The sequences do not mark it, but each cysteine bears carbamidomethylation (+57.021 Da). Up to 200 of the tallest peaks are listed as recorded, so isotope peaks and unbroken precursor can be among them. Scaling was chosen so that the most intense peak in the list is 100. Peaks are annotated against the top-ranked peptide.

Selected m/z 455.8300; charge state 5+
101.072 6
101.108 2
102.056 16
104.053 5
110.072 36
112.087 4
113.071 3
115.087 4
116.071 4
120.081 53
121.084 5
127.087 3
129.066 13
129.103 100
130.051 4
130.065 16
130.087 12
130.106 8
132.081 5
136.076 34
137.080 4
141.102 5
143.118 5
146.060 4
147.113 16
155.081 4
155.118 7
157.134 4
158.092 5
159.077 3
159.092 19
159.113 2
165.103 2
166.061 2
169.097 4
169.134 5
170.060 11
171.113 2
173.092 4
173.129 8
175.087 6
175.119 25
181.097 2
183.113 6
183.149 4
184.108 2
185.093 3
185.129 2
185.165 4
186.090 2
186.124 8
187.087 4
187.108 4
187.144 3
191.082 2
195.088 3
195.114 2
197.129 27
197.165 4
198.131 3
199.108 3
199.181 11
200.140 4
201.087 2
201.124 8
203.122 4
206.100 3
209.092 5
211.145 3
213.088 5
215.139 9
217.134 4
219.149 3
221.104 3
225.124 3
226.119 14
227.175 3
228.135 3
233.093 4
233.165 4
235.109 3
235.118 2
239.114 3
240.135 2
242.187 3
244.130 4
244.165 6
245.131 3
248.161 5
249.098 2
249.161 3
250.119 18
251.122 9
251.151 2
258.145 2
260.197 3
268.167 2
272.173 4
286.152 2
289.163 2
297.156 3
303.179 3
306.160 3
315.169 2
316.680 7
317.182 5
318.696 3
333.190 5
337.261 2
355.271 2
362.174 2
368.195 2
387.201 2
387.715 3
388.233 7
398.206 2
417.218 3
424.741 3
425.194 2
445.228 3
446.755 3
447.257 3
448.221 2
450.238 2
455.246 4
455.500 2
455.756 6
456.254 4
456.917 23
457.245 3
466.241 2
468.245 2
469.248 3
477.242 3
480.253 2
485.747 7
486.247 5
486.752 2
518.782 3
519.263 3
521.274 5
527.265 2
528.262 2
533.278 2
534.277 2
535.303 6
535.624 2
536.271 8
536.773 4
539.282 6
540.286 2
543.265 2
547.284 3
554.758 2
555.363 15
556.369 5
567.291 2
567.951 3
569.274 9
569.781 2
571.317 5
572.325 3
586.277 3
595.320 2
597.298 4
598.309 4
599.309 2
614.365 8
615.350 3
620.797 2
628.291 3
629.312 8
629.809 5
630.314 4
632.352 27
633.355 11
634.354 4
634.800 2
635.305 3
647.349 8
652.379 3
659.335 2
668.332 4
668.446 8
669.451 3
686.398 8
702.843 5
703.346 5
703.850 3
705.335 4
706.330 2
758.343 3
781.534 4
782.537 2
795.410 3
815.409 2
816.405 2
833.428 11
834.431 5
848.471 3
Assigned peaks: y1 (147.11), y2 (248.16), y5 (647.35), y6 (833.43), y6++ (417.22), y7++ (485.75), y8++ (536.27), y9++ (629.31), y10++ (702.84), y12++ (795.41), y14+++ (597.30), y1-H2O (129.10), y1-NH3 (130.09), y2-NH3++ (116.07), y5-H2O++ (315.17), y6-H2O (815.41), y8-H2O++ (527.27), y9-NH3++ (620.80), b2-H2O (225.12), b4-H2O (468.25), b4-NH3++ (235.12), b5-H2O (539.28), b6-H2O (668.33), a1 (102.06), a2 (215.14), int(GKF) (333.19), int(RET) (387.20), int(WTH) (425.19), int(WNRE) (586.28), imm. K (101.11), imm. H (110.07), imm. R-NH3 (112.09), imm. F (120.08), imm. W (159.09), imm. F iso1 (121.08), y7++ iso1 (486.25), y7++ iso2 (486.75), y8++ iso1 (536.77), b5-H2O iso1 (540.29), y9++ iso1 (629.81), y9++ iso2 (630.31), y10++ iso1 (703.35), y10++ iso2 (703.85), y6 iso1 (834.43)
Candidate sequences:
- EIDKAEGKFWTHWNRETK [99%]
Modified residues: none
Elemental formula: C103H151N29O30
Bonds covered: 10 of 17
Observed mass: 2274.114 Da
Stretches of unproven order: E1-K4, A5-E6, G7-K8, N14-E16

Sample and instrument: The sample was sourced from Homo sapiens. Recorded for this sample: material: peripheral blood mononuclear cells; treatment: inflammatory stimulation plus dexamethasone; extract: nuclear proteins; method: Q Exactive LC-MS/MS. Digestion: trypsin. The peptide ions were fragmented by HCD.